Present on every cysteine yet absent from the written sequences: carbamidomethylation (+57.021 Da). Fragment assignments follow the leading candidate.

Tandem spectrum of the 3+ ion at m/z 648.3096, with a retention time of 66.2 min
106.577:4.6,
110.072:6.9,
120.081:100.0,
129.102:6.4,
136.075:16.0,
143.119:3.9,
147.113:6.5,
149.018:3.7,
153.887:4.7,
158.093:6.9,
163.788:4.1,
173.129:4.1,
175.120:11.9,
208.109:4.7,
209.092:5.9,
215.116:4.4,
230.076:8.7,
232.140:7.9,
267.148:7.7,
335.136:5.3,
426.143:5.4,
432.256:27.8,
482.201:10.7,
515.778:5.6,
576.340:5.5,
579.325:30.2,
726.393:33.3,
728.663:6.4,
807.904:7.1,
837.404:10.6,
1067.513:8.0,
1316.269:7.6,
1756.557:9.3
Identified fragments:
y1	175.120
y2	232.140
y4	432.256
y5	579.325
y6	726.393
y1-NH3	158.093
y2-NH3	215.116
b2-H2O	208.109
b2-NH3	209.092
b4-NH3	426.143
internal ND	230.076
immonium F	120.081
Ranked matches:
1. QPGCFVGLNDEFFSIGR (confidence 0.90)
Mods: only the fixed ones
Chemical formula: C87H127N23O26S
Matched intensity: 63%
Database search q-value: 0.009
Order taken from the database: Q1-E11, S14-I15

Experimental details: Digested with trypsin. The measurements were made on Q Exactive.